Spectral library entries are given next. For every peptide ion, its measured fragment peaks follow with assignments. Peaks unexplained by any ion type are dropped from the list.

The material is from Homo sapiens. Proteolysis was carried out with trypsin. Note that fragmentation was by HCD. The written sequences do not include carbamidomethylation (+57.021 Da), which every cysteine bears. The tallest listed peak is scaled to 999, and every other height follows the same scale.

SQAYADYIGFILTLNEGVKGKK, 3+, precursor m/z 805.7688
120.081	266	immonium F
129.103	58	y1-H2O+
136.076	205	immonium Y
143.118	84	internal-IG-CO
171.113	135	internal-IG
199.072	130	b2-NH3+
207.114	80	internal-AY-CO
216.099	999	b2+
235.109	146	internal-AY
270.109	106	b3-NH3+
286.140	77	internal-EGV
287.136	490	b3+
332.231	85	y3+
350.136	175	internal-YAD
460.327	109	y4+
616.418	88	y6+
752.451	119	y14++
752.955	152	y14++ iso1
808.999	88	y15++
890.530	121	y16++
891.024	161	y16++ iso1
948.038	148	y17++
948.541	237	y17++ iso1
972.596	101	y9+
983.560	315	y18++
1065.092	225	y19++
1065.591	325	y19++ iso1
1073.636	276	y10+
1100.616	345	y20++
1186.725	325	y11+
1299.814	133	y12+
1503.895	298	y14+
1616.977	66	y15+
ID confidence: confident, 99%

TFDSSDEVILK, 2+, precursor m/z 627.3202
102.056	22	immonium E
120.082	228	immonium F
129.103	34	y1-H2O+
130.087	39	y1-NH3+
147.114	83	y1+
203.067	22	internal-DS
221.130	999	a2+
235.109	48	internal-FD-CO
249.125	160	b2+
260.199	59	y2+
263.105	40	internal-FD
344.147	30	internal-DEV
364.153	66	b3+
373.284	93	y3+
431.180	26	internal-SDEV
472.354	30	y4+
601.396	30	y5+
716.416	29	y6+
803.453	59	y7+
890.489	135	y8+
987.514	38	y9-H2O+
988.483	22	y9-NH3+
1005.516	405	y9+
ID confidence: confident, 99%

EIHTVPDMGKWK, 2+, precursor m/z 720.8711
110.074	239	immonium H
130.089	36	y1-NH3+
147.115	67	y1+
159.092	77	immonium W
186.125	67	internal-GK
213.087	38	internal-PD
215.140	94	a2+
239.115	133	internal-HT
251.153	35	internal-IH
316.170	31	y2-NH3+
317.168	34	internal-MGK
320.173	38	internal-HTV-H2O
333.193	231	y2+
338.183	36	internal-HTV
344.131	34	internal-PDM
362.183	189	b3-H2O+
380.194	387	b3+
401.151	36	internal-PDMG
461.289	33	y3+
463.232	307	b4-H2O+
481.242	207	b4+
503.246	33	internal-MGKW
529.246	186	internal-PDMGK
562.300	333	b5-H2O+
580.312	124	b5+
590.803	252	y10-H2O++
599.808	400	y10++
638.817	41	b11-H2O++
647.344	34	y11-H2O++
649.352	280	y5+
711.867	373	precursor-H2O++
715.328	97	internal-PDMGKW
764.380	32	y6+
774.377	37	b7-H2O+
792.393	39	b7+
843.426	53	y7-H2O+
861.432	999	y7+
960.502	224	y8+
1043.540	36	y9-H2O+
1061.548	400	y9+
1108.557	37	b10+
1198.604	57	y10+
ID confidence: confident, 99%